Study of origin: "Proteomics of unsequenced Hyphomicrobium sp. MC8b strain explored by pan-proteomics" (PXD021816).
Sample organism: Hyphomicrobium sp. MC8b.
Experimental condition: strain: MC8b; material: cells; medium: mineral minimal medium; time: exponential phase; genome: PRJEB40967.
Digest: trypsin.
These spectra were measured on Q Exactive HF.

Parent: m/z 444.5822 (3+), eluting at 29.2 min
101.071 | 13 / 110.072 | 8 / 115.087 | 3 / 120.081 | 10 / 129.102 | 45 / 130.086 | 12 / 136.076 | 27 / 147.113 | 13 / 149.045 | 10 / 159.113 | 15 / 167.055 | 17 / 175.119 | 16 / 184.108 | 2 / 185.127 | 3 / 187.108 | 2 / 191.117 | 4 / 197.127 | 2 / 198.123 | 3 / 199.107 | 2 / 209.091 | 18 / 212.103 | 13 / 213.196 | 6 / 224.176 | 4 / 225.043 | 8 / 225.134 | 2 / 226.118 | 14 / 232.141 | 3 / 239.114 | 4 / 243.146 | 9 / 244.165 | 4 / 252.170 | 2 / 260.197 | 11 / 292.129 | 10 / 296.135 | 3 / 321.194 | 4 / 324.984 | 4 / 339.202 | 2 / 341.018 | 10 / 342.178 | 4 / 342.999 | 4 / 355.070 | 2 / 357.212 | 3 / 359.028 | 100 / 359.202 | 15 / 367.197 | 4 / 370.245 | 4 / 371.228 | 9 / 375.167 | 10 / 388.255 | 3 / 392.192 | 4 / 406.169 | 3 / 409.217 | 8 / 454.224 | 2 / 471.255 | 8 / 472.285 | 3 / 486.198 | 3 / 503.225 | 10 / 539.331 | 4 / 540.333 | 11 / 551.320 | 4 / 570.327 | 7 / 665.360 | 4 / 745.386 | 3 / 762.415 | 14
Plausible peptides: {"VNKLDPNYQLK": "firm"}
Modifications: none
Intensity explained: 29%
Cleavages seen: 6 of 10
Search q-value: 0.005
Source protein: SAM-dependent methyltransferase (HYPDE_31533, N0BBV0)
Stretches of unproven order: V1-D5
Assigned peaks: 129.10 y1-H2O+, 136.08 immonium Y, 762.42 y6+, 101.07 immonium Q, 147.11 y1+, 130.09 y1-NH3+, 260.20 y2+, 371.23 y3-NH3+, 570.33 b5+, 551.32 y4+, 665.36 y5+, 370.25 y3-H2O+, 745.39 y6-NH3+, 388.26 y3+